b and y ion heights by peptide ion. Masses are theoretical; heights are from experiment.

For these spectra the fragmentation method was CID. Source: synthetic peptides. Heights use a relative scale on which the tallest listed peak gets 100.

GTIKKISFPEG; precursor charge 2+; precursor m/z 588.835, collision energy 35
pk 205.082 3 <y2>
pk 302.135 100 <y3>
pk 364.737 1 <b7^2>
pk 400.255 4 <b4>
pk 438.271 1 <b8^2>
pk 449.203 25 <y4>
pk 453.258 4 <y8^2>
pk 486.797 9 <b9^2>
pk 509.800 22 <y9^2>
pk 528.350 16 <b5>
pk 536.235 6 <y5>
pk 551.319 42 <b10^2>
pk 560.324 8 <y10^2>
pk 641.434 21 <b6>
pk 649.319 4 <y6>
pk 728.466 17 <b7>
pk 777.414 24 <y7>
pk 875.535 73 <b8>
pk 905.509 17 <y8>
pk 1018.593 1 <y9>

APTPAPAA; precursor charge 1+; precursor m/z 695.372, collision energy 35
pk 258.145 58 <y3>
pk 270.145 7 <b3>
pk 329.182 9 <y4>
pk 367.198 3 <b4>
pk 426.235 100 <y5>
pk 438.235 64 <b5>
pk 527.282 15 <y6>
pk 535.287 7 <b6>
pk 606.325 46 <b7>
pk 624.335 26 <y7>

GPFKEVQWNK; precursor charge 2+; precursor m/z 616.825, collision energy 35
pk 261.156 23 <y2>
pk 302.150 20 <b3>
pk 329.682 1 <b6^2>
pk 337.685 2 <y5^2>
pk 393.711 2 <b7^2>
pk 402.206 1 <y6^2>
pk 430.245 24 <b4>
pk 447.235 32 <y3>
pk 466.253 12 <y7^2>
pk 486.751 8 <b8^2>
pk 539.788 21 <y8^2>
pk 543.772 10 <b9^2>
pk 559.287 32 <b5>
pk 575.294 32 <y4>
pk 588.314 29 <y9^2>
pk 658.356 31 <b6>
pk 674.362 43 <y5>
pk 786.414 48 <b7>
pk 803.405 100 <y6>
pk 931.500 51 <y7>
pk 972.494 50 <b8>
pk 1078.568 17 <y8>
pk 1086.537 29 <b9>